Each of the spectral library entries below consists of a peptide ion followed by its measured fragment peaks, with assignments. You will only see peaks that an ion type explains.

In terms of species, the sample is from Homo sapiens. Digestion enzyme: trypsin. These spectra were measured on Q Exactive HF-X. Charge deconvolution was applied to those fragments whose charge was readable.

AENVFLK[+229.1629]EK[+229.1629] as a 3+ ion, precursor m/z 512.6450
102.055 22 immonium E
120.081 17 immonium F
173.093 49 a2
201.087 44 b2
230.171 100 cleaved tag
315.131 27 b3
361.187 3 int. NVF
376.277 31 y1
386.204 7 a4
414.200 3 b4
487.309 6 y2-H2O
618.421 4 int. FLK[+229.1629]
862.578 45 y3
975.663 53 y4
1122.731 85 y5
1221.802 13 y6
1318.818 4 y7-NH3
1335.845 11 y7
Estimated confidence: 0.98

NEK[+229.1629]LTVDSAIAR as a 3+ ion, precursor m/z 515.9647
102.055 11 immonium E
112.087 4 immonium R-NH3
158.093 9 y1-NH3
175.119 43 y1
216.099 17 a2
226.083 9 b2-H2O
227.067 8 b2-NH3
229.130 11 y2-NH3
230.171 100 cleaved tag
244.094 15 b2
246.157 5 y2
256.093 9 int. DSA-H2O
274.104 7 int. DSA
342.214 4 y3-NH3
359.241 5 y3
373.173 3 int. VDSA
387.188 3 int. DSAI
430.278 6 y4
573.358 5 a3
583.343 4 b3-H2O
584.325 15 b3-NH3
601.353 49 b3
632.338 34 y6
731.407 22 y7
832.455 20 y8
945.540 4 y9
1302.797 6 y10
Estimated confidence: 0.99

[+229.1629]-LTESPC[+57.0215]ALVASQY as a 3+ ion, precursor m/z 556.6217
101.071 13 immonium Q
102.055 6 immonium E
133.043 5 immonium C(cam)
136.076 50 immonium Y
141.066 3 int. AS-H2O
143.118 5 int. VA-CO
157.134 5 int. AL-CO
159.077 5 int. AS
171.113 7 int. VA
182.082 40 y1
185.129 5 int. AL
185.165 6 int. LV-CO
198.088 4 int. SQ-H2O
213.160 6 int. LV
216.098 14 int. SQ
230.096 10 int. PC[+57.0215]-CO
230.171 31 cleaved tag
232.075 4 int. C[+57.0215]A
258.091 17 int. PC[+57.0215]
284.198 8 int. ALV
292.130 16 y2-H2O
293.114 23 y2-NH3
310.141 4 y2
315.260 9 a1
329.128 24 int. PC[+57.0215]A
343.255 23 b1
345.159 6 int. C[+57.0215]AL
380.146 6 y3-NH3
426.292 6 b2-H2O
442.212 15 int. PC[+57.0215]AL
444.303 20 b2
541.282 5 int. PC[+57.0215]ALV
545.351 12 a3
573.346 63 b3
632.383 13 a4
642.367 33 b4-H2O
660.378 100 b4
739.419 5 b5-H2O
889.466 4 a6
917.462 6 b6
960.506 4 a7
988.499 17 b7
1101.583 11 b8
Estimated confidence: 0.99

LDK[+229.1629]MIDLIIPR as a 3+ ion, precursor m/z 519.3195
104.053 22 immonium M
112.087 4 immonium R-NH3
157.109 2 y1-H2O
158.093 6 y1-NH3
175.119 22 y1
199.181 10 int. LI-CO
201.124 23 a2
217.138 9 int. MI-CO
227.176 7 int. LI
229.119 40 b2
230.171 85 cleaved tag
245.132 2 int. MI
255.146 42 y2-NH3
272.173 37 y2
342.203 23 int. IDL
360.160 3 int. MID
368.230 7 y3-NH3
385.257 20 y3
445.298 1 int. DK[+229.1629]-CO
455.287 3 int. IDLI
461.312 3 int. K[+229.1629]M-CO
473.293 29 int. DK[+229.1629]
489.310 8 int. K[+229.1629]M
498.341 26 y4
558.383 7 a3
568.367 1 b3-H2O
586.378 100 b3
602.392 1 int. K[+229.1629]MI
604.335 10 int. DK[+229.1629]M
611.426 45 y5
689.424 14 a4
717.419 28 b4
726.453 66 y6
802.508 8 a5
830.505 2 b5
839.538 11 y7
945.531 5 b6
970.577 1 y8
1327.836 4 y9
1442.863 2 y10
Estimated confidence: 0.99

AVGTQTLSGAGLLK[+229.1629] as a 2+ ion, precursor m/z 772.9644
101.071 15 immonium Q
141.066 10 int. GT-H2O
143.118 26 a2
159.077 15 int. GT
171.113 29 b2
183.113 4 int. LS-H2O
187.145 5 int. TL-CO
197.129 6 int. TL-H2O
200.140 5 a3
201.124 3 int. LS
212.104 21 int. TQ-H2O
215.140 6 int. TL
228.135 14 b3
230.114 21 int. TQ
230.171 100 cleaved tag
242.151 4 int. AGL
269.125 16 int. GTQ-H2O
287.136 10 int. GTQ
299.172 5 int. GAGL
311.173 15 b4-H2O
329.183 7 b4
376.277 87 y1
386.204 7 int. VGTQ
388.184 7 int. GTQT
439.232 4 b5-H2O
489.361 48 y2
540.280 5 b6-H2O
602.446 11 y3
659.468 44 y4
730.505 17 y5
787.527 40 y6
856.548 4 y7-H2O
874.559 64 y7
987.644 20 y8
1088.692 16 y9
1216.748 3 y10
Estimated confidence: 0.99